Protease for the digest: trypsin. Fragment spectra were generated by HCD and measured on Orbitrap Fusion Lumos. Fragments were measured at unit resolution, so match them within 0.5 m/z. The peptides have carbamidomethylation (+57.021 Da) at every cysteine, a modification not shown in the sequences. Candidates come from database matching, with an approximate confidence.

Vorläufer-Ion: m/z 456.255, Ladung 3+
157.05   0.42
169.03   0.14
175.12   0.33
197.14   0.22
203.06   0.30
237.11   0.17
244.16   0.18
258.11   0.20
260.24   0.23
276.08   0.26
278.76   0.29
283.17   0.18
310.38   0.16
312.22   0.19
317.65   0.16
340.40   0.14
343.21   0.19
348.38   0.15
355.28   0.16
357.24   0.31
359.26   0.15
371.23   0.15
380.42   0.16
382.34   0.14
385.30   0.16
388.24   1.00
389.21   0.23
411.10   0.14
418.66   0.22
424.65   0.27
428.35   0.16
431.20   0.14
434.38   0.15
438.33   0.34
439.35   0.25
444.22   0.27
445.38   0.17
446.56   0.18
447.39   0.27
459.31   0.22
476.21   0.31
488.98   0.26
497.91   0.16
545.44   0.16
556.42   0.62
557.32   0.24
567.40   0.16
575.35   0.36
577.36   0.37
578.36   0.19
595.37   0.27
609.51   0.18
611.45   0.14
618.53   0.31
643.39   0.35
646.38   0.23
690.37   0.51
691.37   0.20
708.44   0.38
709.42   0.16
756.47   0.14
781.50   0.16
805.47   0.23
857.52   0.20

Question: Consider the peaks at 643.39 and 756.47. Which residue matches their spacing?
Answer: The residue matching the gap of 113.08 is leucine or isoleucine (L/I), residue mass 113.08.

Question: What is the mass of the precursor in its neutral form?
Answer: That works out to 1365.743 Da: (m/z − 1.00728) × 3.

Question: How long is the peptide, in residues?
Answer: Length: 13 residues.

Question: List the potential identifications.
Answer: MKLHTLSPAPGSK
Match confidence: firm, 99%

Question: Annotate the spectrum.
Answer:
- 388.24: y4
- 459.31: y5
- 556.42: y6
- 278.76: y6++
- 643.39: y7
- 756.47: y8
- 857.52: y9
- 497.91: y10++
- 618.53: y12++
- 260.24: b2
- 611.45: b5
- 567.40: b11++
- 371.23: y4-NH3
- 355.28: b3-H2O
- 389.21: y4 M+1
- 557.32: y6 M+1

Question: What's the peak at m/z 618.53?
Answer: That's y12++ at m/z 618.53, in other words the last 12 residues (KLHTLSPAPGSK), charge 2+.

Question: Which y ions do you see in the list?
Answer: y4, y5, y6, y7, y8, y9, y10 and y12.

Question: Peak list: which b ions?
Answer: b2, b5 and b11.

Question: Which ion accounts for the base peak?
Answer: The identity of the m/z 388.24 peak is y4: the last 4 residues (PGSK), charge 1+.